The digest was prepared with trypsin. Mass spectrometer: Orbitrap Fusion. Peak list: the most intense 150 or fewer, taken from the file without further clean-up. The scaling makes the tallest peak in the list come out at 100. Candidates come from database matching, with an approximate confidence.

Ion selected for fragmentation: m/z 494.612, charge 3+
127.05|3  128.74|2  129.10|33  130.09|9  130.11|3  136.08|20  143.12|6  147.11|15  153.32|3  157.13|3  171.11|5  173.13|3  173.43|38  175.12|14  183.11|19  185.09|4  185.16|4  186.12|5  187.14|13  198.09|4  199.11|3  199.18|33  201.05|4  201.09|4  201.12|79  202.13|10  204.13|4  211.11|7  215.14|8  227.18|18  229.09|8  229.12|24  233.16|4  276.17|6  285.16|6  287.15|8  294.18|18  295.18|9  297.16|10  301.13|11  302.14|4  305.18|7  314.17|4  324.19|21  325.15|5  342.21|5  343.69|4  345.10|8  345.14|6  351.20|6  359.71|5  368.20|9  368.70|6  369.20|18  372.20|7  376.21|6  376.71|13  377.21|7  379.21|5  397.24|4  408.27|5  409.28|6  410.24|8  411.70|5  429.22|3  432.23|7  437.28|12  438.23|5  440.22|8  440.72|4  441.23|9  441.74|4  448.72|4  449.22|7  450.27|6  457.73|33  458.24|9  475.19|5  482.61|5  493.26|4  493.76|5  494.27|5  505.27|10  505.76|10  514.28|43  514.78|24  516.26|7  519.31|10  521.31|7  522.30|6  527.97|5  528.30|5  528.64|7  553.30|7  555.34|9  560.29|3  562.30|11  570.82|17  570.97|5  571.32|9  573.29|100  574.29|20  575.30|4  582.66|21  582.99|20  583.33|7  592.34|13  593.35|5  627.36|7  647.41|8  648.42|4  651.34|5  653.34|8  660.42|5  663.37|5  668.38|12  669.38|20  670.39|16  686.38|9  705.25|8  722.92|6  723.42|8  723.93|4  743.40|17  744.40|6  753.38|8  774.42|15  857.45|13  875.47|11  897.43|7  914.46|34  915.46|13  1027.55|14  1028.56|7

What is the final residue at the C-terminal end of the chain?
The residue is arginine (R).

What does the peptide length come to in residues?
Length: 14 residues.

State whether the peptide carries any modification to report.
The answer is no.

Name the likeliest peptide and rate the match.
EVILLGNGIGFGHR (confident, 99%)

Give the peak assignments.
175.12 y1+, 369.20 y3+, 516.26 y4+, 573.29 y5+, 287.15 y5++, 686.38 y6+, 343.69 y6++, 743.40 y7+, 372.20 y7++, 857.45 y8+, 429.22 y8++, 914.46 y9+, 457.73 y9++, 1027.55 y10+, 514.28 y10++, 570.82 y11++, 627.36 y12++, 229.12 b2+, 342.21 b3+, 897.43 y9-NH3+, 449.22 y9-NH3++, 505.76 y10-NH3++, 562.30 y11-NH3++, 668.38 y13-NH3++, 211.11 b2-H2O+, 324.19 b3-H2O+, 437.28 b4-H2O+, 201.12 a2+, 143.12 int. LG-CO, 171.11 int. LG, 199.18 int. IL-CO, 227.18 int. IL, 229.09 int. GNG, 285.16 int. LGN, 202.13 a2+ 13C, 458.24 y9++ 13C, 514.78 y10++ 13C, 571.32 y11++ 13C, 574.29 y5+ 13C, 744.40 y7+ 13C, 915.46 y9+ 13C, 1028.56 y10+ 13C